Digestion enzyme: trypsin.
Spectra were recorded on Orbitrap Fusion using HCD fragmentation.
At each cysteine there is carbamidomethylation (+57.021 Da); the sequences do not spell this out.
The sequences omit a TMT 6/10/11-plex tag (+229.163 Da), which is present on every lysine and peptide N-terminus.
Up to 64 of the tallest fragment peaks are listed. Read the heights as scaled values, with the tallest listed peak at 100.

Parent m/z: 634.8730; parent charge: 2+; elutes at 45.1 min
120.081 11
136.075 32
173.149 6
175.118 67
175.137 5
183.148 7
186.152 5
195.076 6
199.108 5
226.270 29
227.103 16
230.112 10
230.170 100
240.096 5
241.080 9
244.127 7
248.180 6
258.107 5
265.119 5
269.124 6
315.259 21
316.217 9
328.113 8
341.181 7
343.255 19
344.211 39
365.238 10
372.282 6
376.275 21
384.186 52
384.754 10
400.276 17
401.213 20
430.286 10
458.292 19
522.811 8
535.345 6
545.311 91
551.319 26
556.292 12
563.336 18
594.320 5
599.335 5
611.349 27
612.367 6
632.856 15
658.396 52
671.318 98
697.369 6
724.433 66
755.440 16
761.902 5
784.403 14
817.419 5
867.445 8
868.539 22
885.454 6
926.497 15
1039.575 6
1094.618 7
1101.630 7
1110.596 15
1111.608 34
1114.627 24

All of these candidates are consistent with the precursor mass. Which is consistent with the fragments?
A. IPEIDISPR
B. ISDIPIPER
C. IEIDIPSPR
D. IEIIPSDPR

ISDIPIPER, listed as B.

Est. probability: 99%
Annotated peaks:
y1 175.118
intact tag 230.170
a1 315.259
b1 343.255
y3-NH3 384.186
y3 401.213
b2 430.286
b3 545.311
y5-NH3 594.320
y5 611.349
b4 658.396
y6 724.433
b5 755.440
b6 868.539
y8 926.497
b8 1094.618